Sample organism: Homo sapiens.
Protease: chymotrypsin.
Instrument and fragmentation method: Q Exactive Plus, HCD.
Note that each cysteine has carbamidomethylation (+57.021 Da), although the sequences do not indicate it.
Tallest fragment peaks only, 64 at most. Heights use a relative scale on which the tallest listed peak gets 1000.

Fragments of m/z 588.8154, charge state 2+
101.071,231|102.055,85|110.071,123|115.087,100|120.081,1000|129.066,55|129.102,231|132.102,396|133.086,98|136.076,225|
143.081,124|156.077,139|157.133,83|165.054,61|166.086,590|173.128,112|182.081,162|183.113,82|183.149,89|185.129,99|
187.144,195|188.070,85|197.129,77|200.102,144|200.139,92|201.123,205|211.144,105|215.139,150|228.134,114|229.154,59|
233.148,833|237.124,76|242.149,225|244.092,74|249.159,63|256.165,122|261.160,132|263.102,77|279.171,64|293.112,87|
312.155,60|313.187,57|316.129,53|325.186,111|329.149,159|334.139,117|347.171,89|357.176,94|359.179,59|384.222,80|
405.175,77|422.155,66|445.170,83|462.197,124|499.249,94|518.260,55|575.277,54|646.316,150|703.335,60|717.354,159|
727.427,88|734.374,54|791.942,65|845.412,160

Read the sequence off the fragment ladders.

The neutral mass calculated from the precursor m/z 588.8154 and charge 2+ is 1175.616 Da.

With a proton (1.007) as the starting point, the b ladder from the N-terminus reads:
b2 143.081: +142.074 = possibly A + A
b3 256.165: +113.084 = L/I
b4 384.222: +128.057 = Q
b5 499.249: +115.027 = D
b6 646.316: +147.067 = F
b7 717.354: +71.038 = A
b8 845.412: +128.058 = Q
Remaining mass between the last b ion and MH+ - H2O: 313.20 = a stretch that the mass alone does not identify

Result: [gap 142.074]LQDFAQ[gap 313.20], incomplete where a mass is shown. L = Leu or Ile.

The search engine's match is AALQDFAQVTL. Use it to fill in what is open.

AA weighs 142.074, for the gap of 142.074.
VTL weighs 313.200, for the gap of 313.20.
Its calculated mass is 1175.619 Da, and the precursor gives 1175.616.

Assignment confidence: confident
Fragment assignments:
imm F	120.081
y2	233.148
y1	132.102
imm Q	101.071
b8	845.412
b7	717.354
y2-H2O	215.139
b6	646.316
int(QDFA)	462.197
b2	143.081
b3	256.165
int(DFA)	334.139
a2	115.087
int(LQD)	357.176
b5	499.249
int(FAQ)	347.171
b4	384.222
int(ALQ)	313.187